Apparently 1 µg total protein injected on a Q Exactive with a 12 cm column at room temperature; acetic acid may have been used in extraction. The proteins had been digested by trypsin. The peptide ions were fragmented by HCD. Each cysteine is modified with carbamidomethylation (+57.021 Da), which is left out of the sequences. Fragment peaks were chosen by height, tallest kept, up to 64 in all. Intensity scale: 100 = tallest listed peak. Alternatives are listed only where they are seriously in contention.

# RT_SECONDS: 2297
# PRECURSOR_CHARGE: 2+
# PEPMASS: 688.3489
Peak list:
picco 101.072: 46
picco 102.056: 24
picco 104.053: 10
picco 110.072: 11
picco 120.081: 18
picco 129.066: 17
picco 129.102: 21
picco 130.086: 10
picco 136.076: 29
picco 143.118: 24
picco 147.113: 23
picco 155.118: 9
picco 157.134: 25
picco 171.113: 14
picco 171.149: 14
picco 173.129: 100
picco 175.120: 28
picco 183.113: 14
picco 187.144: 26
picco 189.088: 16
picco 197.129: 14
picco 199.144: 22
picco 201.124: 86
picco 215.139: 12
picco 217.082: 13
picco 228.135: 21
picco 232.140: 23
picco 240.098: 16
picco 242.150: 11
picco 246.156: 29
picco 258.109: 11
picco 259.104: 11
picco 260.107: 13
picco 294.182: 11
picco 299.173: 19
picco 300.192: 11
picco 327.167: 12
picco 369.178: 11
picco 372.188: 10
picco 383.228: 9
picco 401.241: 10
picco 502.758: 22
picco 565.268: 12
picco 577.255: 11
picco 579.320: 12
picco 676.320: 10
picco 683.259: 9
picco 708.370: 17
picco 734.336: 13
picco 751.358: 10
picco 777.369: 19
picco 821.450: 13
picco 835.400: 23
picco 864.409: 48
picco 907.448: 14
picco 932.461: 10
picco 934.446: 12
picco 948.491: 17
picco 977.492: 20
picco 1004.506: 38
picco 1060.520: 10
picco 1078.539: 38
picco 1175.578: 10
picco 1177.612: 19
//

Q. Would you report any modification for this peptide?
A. No reportable modification.

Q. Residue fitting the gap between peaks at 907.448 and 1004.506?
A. The residue mass of proline (P) is 97.053, which matches the gap of 97.058.

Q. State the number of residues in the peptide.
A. Residue count: 13.

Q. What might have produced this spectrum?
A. LSGNPGVDVNEFK (very strong, 99%)

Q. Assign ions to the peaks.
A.
immonium E	102.056
immonium F	120.081
y1-H2O+	129.102
y1-NH3+	130.086
y1+	147.113
a2+	173.129
b2-H2O+	183.113
b2+	201.124
SGN internal	259.104
y2+	294.182
PGVD internal	369.178
b4+	372.188
y9++	502.758
y6-NH3+	734.336
y6+	751.358
y8+	907.448
y9+	1004.506
y11+	1175.578